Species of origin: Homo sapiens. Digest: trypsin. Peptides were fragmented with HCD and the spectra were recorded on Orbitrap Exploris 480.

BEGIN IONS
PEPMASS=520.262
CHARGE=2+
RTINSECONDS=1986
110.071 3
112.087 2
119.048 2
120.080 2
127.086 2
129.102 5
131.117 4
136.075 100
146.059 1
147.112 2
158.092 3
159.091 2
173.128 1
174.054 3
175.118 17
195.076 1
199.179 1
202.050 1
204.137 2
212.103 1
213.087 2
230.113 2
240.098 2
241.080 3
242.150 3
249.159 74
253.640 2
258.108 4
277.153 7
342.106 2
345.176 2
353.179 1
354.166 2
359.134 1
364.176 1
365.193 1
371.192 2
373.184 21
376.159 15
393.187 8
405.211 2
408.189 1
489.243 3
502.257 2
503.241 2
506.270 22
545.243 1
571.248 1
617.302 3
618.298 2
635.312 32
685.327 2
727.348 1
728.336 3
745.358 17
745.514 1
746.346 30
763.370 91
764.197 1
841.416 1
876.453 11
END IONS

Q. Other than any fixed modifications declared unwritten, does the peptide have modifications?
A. Yes: dioxidation on W6.

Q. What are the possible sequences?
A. YIQELW(diox)R (confidence 0.90)

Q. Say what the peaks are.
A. immonium Y = 136.08; y5 = 763.37; a2 = 249.16; y4 = 635.31; y5-NH3 = 746.35; y3 = 506.27; y5-H2O++ = 373.18; y1 = 175.12; y5-H2O = 745.36; y2-NH3 = 376.16; y6 = 876.45; y2 = 393.19; b2 = 277.15; internal-QE = 258.11; y4-H2O = 617.30; internal-IQ = 242.15; y3-NH3 = 489.24; y1-NH3 = 158.09; b3 = 405.21; internal-IQE = 371.19; immonium W = 159.09; internal-QE-H2O = 240.10; internal-QE-CO = 230.11; immonium R-NH3 = 112.09; internal-IQE-H2O = 353.18

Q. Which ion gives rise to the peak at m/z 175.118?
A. Assignment for m/z 175.118: y1, i.e. the last residue (R), charge 1+.

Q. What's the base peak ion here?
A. At m/z 136.075 the ion is immonium Y, which denotes the immonium ion of tyrosine.

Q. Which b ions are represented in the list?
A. b2 and b3.